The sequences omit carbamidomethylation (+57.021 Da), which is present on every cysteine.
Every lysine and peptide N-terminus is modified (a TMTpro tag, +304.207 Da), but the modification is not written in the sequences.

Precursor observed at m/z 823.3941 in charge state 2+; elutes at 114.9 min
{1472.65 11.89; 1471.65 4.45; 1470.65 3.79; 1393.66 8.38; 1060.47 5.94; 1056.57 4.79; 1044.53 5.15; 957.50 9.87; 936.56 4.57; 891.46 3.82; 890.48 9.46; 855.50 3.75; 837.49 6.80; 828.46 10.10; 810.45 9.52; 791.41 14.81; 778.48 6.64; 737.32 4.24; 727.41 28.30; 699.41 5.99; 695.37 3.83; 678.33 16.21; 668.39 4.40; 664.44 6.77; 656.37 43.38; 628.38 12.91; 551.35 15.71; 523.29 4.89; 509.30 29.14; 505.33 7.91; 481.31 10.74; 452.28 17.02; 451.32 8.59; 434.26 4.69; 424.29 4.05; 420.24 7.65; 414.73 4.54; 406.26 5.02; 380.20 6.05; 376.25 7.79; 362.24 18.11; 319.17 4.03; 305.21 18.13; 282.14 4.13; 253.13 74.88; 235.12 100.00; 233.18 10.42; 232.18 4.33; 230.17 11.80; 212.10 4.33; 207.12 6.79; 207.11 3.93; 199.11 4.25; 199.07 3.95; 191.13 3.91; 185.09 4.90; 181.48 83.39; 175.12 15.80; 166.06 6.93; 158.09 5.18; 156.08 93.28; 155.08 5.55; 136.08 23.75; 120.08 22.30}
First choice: GFFATESSFDPH, firm
Monoisotopic mass: 1644.7745 Da
Peptide ends: one end was not made by the enzyme
Peak assignments: [(235.12, "y2-H2O"), (156.08, "y1"), (253.13, "y2"), (656.37, "b3"), (509.30, "b2"), (727.41, "b4"), (120.08, "immonium F"), (305.21, "whole tag"), (362.24, "b1"), (628.38, "a3"), (481.31, "a2"), (828.46, "b5"), (957.50, "b6"), (810.45, "b5-H2O"), (1393.66, "b10"), (699.41, "a4"), (1044.53, "b7")]

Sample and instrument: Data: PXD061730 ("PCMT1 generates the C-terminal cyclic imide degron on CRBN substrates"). The study covers Homo sapiens and Mus musculus. Recorded for this sample: run type: fraction series; material: hippocampus; tmt channels: wild type and Crbn knockout mice (4 each); fraction: 10. The peptides result from digestion with trypsin. The measurements used Orbitrap Eclipse as the mass spectrometer and HCD for fragmentation.